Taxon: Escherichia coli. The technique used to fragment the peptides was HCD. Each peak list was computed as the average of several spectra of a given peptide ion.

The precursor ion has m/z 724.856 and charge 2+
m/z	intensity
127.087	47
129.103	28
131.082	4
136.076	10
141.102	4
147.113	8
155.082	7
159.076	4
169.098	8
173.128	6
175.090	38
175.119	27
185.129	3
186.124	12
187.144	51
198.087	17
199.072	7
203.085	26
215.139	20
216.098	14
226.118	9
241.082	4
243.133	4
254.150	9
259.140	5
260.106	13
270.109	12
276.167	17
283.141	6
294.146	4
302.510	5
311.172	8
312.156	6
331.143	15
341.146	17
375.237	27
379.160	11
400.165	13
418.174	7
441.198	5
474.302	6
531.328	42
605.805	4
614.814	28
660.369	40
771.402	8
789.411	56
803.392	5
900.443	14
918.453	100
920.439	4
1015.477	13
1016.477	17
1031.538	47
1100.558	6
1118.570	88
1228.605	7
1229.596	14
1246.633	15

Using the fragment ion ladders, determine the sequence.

The precursor at m/z 724.856 with charge 2+ has a neutral mass of 1447.697 Da.

y-ion series, C-terminus onward, starting at 19.018 (water plus a proton):
y1 175.119: +156.101 = R
y2 276.167: +101.048 = T
y3 375.237: +99.070 = V
y4 474.302: +99.065 = V
y5 531.328: +57.026 = G
y6 660.369: +129.041 = E
y7 789.411: +129.042 = E
y8 918.453: +129.042 = E
y9 1031.538: +113.085 = L/I
y10 1118.570: +87.032 = S
y11 1246.633: +128.063 = Q
Step from the final y ion to the whole peptide (MH+): 202.07 = a mass that would fit A + M, or C + V, or D + S

In the b series, reading runs from the N-terminus and begins at a proton (1.007):
b2 203.085: +202.078 = a mass that would fit A + M, or C + V, or D + S, or T + T
b3 331.143: +128.058 = Q
b4 418.174: +87.031 = S

Result: [gap 202.078]QSLEEEGVVTR, incomplete where a mass is shown. Read L as L or I.

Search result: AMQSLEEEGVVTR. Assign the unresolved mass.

202.078 Da is AM, whose residues add up to 202.078.
Its calculated mass is 1447.698 Da, and the precursor gives 1447.697.

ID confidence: 99%
Ion assignments:
ion	m/z
y8	918.453
y10	1118.570
y7	789.411
y9	1031.538
y5	531.328
y6	660.369
a2	175.090
y11-18^2+	614.814
y3	375.237
y1	175.119
b2	203.085
internal LE-28	215.139
y2	276.167
internal QS-18	198.087
b3	331.143
y11	1246.633
internal QS	216.098
y11-17	1229.596
y8-18	900.443
b4-18	400.165
internal MQ	260.106
y7-18	771.402
b4	418.174
y4	474.302
y10-18	1100.558
y2-17	259.140
internal LE	243.133